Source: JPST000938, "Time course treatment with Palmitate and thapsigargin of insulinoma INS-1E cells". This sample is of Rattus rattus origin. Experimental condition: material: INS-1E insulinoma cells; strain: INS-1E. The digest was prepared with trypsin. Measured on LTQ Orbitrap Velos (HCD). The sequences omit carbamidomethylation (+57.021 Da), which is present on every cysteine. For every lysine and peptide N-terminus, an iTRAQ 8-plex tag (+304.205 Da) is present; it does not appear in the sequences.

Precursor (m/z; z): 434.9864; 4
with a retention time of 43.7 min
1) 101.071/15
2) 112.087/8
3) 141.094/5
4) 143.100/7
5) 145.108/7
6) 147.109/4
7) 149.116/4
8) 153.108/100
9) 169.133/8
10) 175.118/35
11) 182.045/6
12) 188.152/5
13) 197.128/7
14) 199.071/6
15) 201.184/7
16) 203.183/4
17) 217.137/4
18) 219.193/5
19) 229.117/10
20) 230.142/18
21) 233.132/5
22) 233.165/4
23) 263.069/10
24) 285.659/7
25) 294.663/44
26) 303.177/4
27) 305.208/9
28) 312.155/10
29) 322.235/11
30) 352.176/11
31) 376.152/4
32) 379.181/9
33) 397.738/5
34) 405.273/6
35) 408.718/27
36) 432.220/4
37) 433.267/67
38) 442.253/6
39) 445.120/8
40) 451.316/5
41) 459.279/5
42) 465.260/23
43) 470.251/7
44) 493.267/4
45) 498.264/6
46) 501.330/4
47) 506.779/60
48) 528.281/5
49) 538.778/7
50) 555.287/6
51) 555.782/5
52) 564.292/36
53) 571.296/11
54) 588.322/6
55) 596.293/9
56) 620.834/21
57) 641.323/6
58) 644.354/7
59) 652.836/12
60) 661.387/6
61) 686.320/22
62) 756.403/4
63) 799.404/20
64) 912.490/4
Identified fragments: 175.12 y1, 459.28 y3, 230.14 y3 2+, 588.32 y4, 294.66 y4 2+, 352.18 y5 2+, 408.72 y6 2+, 465.26 y7 2+, 538.78 y8 2+, 596.29 y9 2+, 652.84 y10 2+, 433.27 b1, 661.39 b3, 442.25 y3-NH3, 571.30 y4-NH3, 285.66 y4-H2O 2+, 686.32 y5-NH3, 799.40 y6-NH3, 912.49 y7-NH3, 506.78 y8-CH4SO 2+, 564.29 y9-CH4SO 2+, 620.83 y10-CH4SO 2+, 644.35 b3-NH3, 405.27 a1, 229.12 int(LD), 263.07 int(DM(ox)), 376.15 int(LDM(ox)), 101.07 Imm-Q, 112.09 Imm-R-NH3, 305.21 cleaved tag
Sequence: QLDM(ox)ILDEQRR
Probability: 0.99
Monoisotopic mass: 1735.9194 Da
Precursor mass error: -1.7 ppm
Source protein: Protein ERGIC-53 (Lman1, Q62902)
Location: 359-369
Precursor neutral mass: 1735.916 Da
Residues whose order the peaks leave open: Q9-R10